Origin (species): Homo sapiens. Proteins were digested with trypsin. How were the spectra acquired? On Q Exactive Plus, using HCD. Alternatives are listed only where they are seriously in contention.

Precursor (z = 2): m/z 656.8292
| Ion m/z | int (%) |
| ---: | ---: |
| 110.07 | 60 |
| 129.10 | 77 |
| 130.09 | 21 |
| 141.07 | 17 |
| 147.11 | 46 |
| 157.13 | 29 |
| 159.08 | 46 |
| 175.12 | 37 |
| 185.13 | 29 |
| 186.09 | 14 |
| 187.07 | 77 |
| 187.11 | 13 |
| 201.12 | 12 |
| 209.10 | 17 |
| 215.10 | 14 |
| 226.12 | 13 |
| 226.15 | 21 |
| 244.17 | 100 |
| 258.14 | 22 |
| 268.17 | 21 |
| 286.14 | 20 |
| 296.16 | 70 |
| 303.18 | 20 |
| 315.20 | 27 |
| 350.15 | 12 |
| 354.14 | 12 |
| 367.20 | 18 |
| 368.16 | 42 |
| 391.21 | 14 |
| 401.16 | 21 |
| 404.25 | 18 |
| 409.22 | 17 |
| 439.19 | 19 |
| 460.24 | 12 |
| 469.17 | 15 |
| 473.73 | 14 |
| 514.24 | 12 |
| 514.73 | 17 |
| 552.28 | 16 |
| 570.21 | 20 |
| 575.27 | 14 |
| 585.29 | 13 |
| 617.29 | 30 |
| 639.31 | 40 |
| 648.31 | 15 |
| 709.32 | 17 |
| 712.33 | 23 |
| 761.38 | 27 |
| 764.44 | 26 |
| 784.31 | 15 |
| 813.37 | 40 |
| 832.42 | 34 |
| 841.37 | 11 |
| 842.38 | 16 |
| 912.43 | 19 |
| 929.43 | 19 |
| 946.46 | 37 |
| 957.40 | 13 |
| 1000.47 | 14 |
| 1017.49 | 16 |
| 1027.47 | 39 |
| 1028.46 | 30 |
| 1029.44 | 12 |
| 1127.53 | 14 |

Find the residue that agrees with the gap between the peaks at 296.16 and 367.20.
That is a gap of 71.04, so it matches alanine (A) (residue mass 71.04).

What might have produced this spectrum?
[Gln->pyro-Glu]-QALANANQDKEK, confident, 99%

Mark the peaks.
ion	m/z
y(1)-H2O	129.10
y(1)-NH3	130.09
y(1)	147.11
y(2)-H2O	258.14
a(3)	268.17
b(3)	296.16
b(4)	367.20
y(3)	404.25
y(8)++	473.73
b(6)	552.28
b(11)-NH3++	575.27
precursor-NH3++	648.31
y(6)	761.38
y(7)	832.42
y(8)-NH3	929.43
y(8)	946.46
y(9)-NH3	1000.47
y(9)	1017.49

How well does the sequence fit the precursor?
Calc. m/z 656.8282, error +1.5 ppm.

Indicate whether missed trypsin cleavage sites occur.
1 left uncut: after K10.